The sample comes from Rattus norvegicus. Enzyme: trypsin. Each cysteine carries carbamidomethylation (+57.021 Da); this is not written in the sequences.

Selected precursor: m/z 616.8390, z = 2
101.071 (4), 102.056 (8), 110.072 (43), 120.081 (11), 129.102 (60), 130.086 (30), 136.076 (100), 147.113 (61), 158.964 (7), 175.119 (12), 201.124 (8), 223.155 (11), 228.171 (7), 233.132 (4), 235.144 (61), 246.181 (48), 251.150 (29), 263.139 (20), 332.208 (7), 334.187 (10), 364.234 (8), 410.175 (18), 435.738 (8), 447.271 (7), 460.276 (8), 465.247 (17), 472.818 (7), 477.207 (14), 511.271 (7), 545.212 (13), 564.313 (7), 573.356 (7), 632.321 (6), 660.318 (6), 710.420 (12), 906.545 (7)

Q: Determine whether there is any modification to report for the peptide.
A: Yes. Reportable: oxidation on M3 and deamidation on N8.

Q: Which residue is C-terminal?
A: Lysine, i.e. K.

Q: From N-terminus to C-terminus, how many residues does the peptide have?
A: 10 residues long.

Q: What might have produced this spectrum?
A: YVM[Oxidation]IHLVN[Deamidated]VK [99%]

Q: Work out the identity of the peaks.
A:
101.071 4 ?
102.056 8 ?
110.072 43 imm H
120.081 11 ?
129.102 60 y_1-H2O
130.086 30 y_1-NH3
136.076 100 imm Y
147.113 61 y_1
158.964 7 ?
175.119 12 ?
201.124 8 ?
223.155 11 int IH-CO
228.171 7 y_2-H2O
233.132 4 ?
235.144 61 a_2
246.181 48 y_2
251.150 29 int IH
263.139 20 b_2
332.208 7 ?
334.187 10 ?
364.234 8 int IHL
410.175 18 b_3
435.738 8 ?
447.271 7 ?
460.276 8 y_4
465.247 17 int HLVN[Deamidated]
472.818 7 ?
477.207 14 ?
511.271 7 int M[Oxidation]IHL
545.212 13 ?
564.313 7 ?
573.356 7 y_5
632.321 6 a_5
660.318 6 b_5
710.420 12 y_6
906.545 7 y_8-CH4SO

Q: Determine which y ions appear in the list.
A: y1, y2, y4, y5 and y6.

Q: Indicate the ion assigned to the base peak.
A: At m/z 136.076: imm Y, corresponding to the immonium ion of tyrosine.

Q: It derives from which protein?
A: RCG31930 (Mup4, A0A8I6A4R9), residues 119 to 128.